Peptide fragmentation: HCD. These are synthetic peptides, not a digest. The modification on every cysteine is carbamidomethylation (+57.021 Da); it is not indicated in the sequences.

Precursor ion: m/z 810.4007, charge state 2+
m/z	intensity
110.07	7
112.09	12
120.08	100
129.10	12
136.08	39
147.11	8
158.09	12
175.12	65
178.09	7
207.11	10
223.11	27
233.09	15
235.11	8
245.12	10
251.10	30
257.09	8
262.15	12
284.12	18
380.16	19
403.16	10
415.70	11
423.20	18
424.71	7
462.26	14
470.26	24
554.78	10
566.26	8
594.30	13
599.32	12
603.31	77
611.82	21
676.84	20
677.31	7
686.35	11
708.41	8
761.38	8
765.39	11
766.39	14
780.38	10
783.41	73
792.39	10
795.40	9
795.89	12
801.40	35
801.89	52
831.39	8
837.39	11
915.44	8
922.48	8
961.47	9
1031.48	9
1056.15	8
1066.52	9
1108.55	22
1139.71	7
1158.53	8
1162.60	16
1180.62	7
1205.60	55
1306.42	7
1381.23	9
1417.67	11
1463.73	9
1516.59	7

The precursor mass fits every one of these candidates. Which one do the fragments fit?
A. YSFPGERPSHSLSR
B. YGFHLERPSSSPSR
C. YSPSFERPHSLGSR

A - YSFPGERPSHSLSR. The matched b and y ions number 11 for A, 2 for B and 3 for C.

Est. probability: 99%
Peak labels: 175.12 (y1+); 262.15 (y2+); 462.26 (y4+); 599.32 (y5+); 686.35 (y6+); 783.41 (y7+); 470.26 (y8++); 611.82 (y11++); 251.10 (b2+); 837.39 (b7+); 1158.53 (b10+); 158.09 (y1-NH3+); 245.12 (y2-NH3+); 765.39 (y7-H2O+); 766.39 (y7-NH3+); 922.48 (y8-NH3+); 1108.55 (y10-NH3+); 554.78 (y10-NH3++); 1205.60 (y11-NH3+); 603.31 (y11-NH3++); 676.84 (y12-NH3++); 233.09 (b2-H2O+); 380.16 (b3-H2O+); 223.11 (a2+); 801.40 (precursor-H2O++); 801.89 (precursor-NH3++); 207.11 (SF-CO internal); 235.11 (SF internal); 284.12 (PGE internal); 110.07 (Imm-H); 112.09 (Imm-R-NH3); 120.08 (Imm-F); 136.08 (Imm-Y)